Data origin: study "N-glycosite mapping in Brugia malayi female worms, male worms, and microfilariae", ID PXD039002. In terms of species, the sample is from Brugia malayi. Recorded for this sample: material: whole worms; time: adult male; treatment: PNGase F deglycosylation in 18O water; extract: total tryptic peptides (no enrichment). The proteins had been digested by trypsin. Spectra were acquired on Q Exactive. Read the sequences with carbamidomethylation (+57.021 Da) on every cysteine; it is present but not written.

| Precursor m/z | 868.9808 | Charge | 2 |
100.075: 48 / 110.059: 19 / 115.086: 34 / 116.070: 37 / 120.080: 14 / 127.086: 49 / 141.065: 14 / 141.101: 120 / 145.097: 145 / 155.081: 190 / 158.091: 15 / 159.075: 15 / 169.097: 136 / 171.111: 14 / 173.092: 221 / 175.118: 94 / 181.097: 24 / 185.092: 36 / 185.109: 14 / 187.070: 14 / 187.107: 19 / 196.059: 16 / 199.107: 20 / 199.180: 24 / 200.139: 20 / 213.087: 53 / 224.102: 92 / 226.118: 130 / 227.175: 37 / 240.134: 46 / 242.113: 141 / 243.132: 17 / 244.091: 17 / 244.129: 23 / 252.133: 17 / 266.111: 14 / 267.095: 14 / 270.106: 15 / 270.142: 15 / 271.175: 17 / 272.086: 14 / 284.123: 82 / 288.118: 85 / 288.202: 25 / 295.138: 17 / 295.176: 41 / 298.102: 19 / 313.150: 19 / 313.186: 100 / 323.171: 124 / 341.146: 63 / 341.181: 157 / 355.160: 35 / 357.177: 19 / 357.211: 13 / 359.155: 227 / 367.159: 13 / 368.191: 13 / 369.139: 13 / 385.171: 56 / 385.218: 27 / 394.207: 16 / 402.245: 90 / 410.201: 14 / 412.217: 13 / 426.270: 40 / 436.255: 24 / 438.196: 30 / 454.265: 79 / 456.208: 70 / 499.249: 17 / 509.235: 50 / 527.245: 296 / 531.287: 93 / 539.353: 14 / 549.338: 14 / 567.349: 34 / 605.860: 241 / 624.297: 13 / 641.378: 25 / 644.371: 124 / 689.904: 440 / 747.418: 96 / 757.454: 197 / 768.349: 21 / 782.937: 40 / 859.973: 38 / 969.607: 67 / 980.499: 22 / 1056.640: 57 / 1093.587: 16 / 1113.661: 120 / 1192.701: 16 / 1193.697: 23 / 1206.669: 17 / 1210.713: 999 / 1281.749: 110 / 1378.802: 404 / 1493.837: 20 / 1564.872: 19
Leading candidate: ATADPAPGSVILLENLR
Confidence: confident, 99%
PTMs: none
Calculated monoisotopic mass: 1735.9468 Da
Error: +0.1 ppm
Protein: Phosphoglycerate kinase (bma-pgk-1, A0A0H5S3P5)
Observed mass: 1735.947 Da
Order not shown by the fragments: A1-T2, V10-I11
Assigned peaks: {"int(PA-CO)": 141.101, "a2": 145.097, "b2-H2O": 155.081, "y1-NH3": 158.091, "int(AD-CO)": 159.075, "int(PA)": 169.097, "b2": 173.092, "y1": 175.118, "int(DP-CO)": 185.092, "int(AD)": 187.070, "int(SV)": 187.107, "int(IL-CO)": 199.180, "int(DP)": 213.087, "int(PGS-H2O)": 224.102, "b3-H2O": 226.118, "int(IL)": 227.175, "int(PGS)": 242.113, "int(LE)": 243.132, "int(EN)": 244.091, "b3": 244.129, "int(TAD-H2O)": 270.106, "y2-NH3": 271.175, "int(ADP)": 284.123, "int(TAD)": 288.118, "y2": 288.202, "int(APGS)": 313.150, "int(PAPG)": 323.171, "b4-H2O": 341.146, "int(PGSV)": 341.181, "int(ADPA)": 355.160, "int(LEN)": 357.177, "int(GSVI)": 357.211, "b4": 359.155, "int(TADP)": 385.171, "y3-NH3": 385.218, "y3": 402.245, "int(PAPGS)": 410.201, "b5-H2O": 438.196, "int(PGSVI)": 454.265, "b5": 456.208, "a6": 499.249, "b6-H2O": 509.235, "b6": 527.245, "y4": 531.287, "int(PGSVIL)": 567.349, "y11++": 605.860, "b7": 624.297, "y12++": 641.378, "y5": 644.371, "y13++": 689.904, "y14++": 747.418, "y6": 757.454, "b9": 768.349, "y15++": 782.937, "precursor-H2O++": 859.973, "y8": 969.607, "b11": 980.499, "y9": 1056.640, "b12": 1093.587, "y10": 1113.661, "y11-H2O": 1192.701, "y11-NH3": 1193.697, "b13": 1206.669, "y11": 1210.713, "y12": 1281.749, "y13": 1378.802, "y14": 1493.837, "y15": 1564.872}